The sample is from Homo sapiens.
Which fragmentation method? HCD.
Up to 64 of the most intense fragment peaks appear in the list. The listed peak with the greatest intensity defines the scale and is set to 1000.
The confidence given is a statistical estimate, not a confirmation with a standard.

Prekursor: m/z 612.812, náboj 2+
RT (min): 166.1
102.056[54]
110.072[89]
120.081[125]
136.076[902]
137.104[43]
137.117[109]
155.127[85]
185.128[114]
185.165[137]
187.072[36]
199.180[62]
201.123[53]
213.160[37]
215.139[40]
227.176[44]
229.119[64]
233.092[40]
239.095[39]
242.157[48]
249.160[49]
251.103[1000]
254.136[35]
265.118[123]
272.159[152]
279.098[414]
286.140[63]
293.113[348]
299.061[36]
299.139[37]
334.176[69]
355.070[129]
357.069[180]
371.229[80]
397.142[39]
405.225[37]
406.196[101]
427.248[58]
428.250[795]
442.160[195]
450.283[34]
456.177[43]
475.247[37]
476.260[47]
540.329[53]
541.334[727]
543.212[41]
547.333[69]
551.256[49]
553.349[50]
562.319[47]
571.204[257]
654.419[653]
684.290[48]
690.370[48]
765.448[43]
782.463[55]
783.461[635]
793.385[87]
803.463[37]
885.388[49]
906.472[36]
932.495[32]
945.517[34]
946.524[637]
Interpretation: DYYQ(deam)ILGVPR [leaning]
Measured neutral mass: 1223.609 Da
Fragment annotation: 136.076 is Y immonium, 199.180 is internal IL-CO, 227.176 is internal IL, 251.103 is a2, 265.118 is internal YQ(deam)-CO, 279.098 is b2, 293.113 is internal YQ(deam), 406.196 is internal YQ(deam)I, 442.160 is b3, 456.177 is internal YYQ(deam), 543.212 is a4, 571.204 is b4, 654.419 is y6, 684.290 is b5, 783.461 is y7, 946.524 is y8